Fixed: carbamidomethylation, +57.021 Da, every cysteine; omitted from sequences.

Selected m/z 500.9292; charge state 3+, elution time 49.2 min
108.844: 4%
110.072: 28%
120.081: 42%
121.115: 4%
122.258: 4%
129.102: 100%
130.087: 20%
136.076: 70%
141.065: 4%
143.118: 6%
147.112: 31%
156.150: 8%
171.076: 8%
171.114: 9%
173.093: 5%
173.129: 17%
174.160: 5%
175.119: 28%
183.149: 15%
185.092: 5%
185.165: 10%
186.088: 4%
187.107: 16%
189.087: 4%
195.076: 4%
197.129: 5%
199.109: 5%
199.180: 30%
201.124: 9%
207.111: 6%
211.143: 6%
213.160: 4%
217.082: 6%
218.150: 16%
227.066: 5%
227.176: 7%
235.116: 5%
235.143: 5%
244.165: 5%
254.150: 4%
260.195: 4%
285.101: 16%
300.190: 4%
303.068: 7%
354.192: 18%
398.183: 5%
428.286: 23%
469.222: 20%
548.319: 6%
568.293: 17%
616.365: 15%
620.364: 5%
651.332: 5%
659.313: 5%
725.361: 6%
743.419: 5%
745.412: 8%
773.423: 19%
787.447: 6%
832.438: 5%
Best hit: HM[Oxidation]IAVTSETSPLAK
Confidence: 0.50
Other possibilities: HM[Oxidation]LAVTSETSPLAK (0.50)
Mass alone cannot separate the I and L versions.
Observed mass: 1499.766 Da
Annotation (first sequence): 129.102 -> y1-H2O; 147.112 -> y1; 110.072 -> Imm-H; 428.286 -> y4; 130.087 -> y1-NH3; 469.222 -> b4; 568.293 -> b5; 285.101 -> b2; 218.150 -> y2; 616.365 -> y6; 201.124 -> y2-NH3; 745.412 -> y7; 832.438 -> y8; 651.332 -> b6-H2O; 398.183 -> b3; 235.116 -> b4^2

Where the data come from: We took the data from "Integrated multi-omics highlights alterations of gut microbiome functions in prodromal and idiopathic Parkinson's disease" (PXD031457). Sample details: organism: human gut metagenome; material: feces. Proteins were digested with trypsin. The instrument was Q Exactive HF.